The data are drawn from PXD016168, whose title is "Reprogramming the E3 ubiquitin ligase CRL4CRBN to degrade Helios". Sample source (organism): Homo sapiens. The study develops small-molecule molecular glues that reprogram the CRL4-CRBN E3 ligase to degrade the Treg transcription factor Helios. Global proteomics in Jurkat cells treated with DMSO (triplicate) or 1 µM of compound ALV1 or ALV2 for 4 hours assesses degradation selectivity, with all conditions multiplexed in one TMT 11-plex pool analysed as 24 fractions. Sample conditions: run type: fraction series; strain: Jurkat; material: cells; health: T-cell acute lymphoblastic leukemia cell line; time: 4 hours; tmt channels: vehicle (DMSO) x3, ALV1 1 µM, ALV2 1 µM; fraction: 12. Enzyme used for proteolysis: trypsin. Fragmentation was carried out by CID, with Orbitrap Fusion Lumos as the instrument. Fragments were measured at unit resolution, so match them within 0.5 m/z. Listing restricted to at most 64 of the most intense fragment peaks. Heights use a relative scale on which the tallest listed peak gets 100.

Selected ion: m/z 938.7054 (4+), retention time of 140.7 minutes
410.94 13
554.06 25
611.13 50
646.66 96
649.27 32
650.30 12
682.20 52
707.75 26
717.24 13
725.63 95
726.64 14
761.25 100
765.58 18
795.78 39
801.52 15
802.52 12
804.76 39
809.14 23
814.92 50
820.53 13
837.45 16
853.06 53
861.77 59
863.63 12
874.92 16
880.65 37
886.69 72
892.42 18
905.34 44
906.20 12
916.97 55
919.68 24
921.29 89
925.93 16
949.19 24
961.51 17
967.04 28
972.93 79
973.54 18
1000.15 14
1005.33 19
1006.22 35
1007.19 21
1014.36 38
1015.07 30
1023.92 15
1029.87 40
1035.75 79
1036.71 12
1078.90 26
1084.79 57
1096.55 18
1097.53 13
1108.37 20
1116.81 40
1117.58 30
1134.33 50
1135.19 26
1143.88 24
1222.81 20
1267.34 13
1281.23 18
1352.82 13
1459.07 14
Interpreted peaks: y3^2+ 410.94, y6^2+ 554.06, y7^2+ 611.13, y8^2+ 646.66, b6 649.27, b6 isotope 650.30, y10^2+ 725.63, y19^3+ 795.78, y3 820.53, b8 837.45, b16^2+ 863.63, y25^3+ 1006.22, y16^2+ 1014.36, b10 1096.55, b10 isotope 1097.53, b21^2+ 1116.81
Proposed sequence: GSDELFSTC[+57.0215]VTNGPFIMSSNSASAANGNDSK[+229.1629]K[+229.1629]
Posterior probability: 0.99
Modifications: carbamidomethylation on C9, a TMT 6/10/11-plex tag on K31 and a TMT 6/10/11-plex tag on K32
Elemental formula: C151[13C]8H253N41[15N]2O57S2
Monoisotopic mass: 3750.7871 Da
Explained intensity: 26%
Protein match: Polypyrimidine tract-binding protein 1 (PTBP1, P26599)
Position in protein: 15-46
Taxon: Homo sapiens
Order not shown by the fragments: G1-F6, C9-V10, T11-G13, P14-I16, M17-S21, S23-A24, G27-D29, S30-K32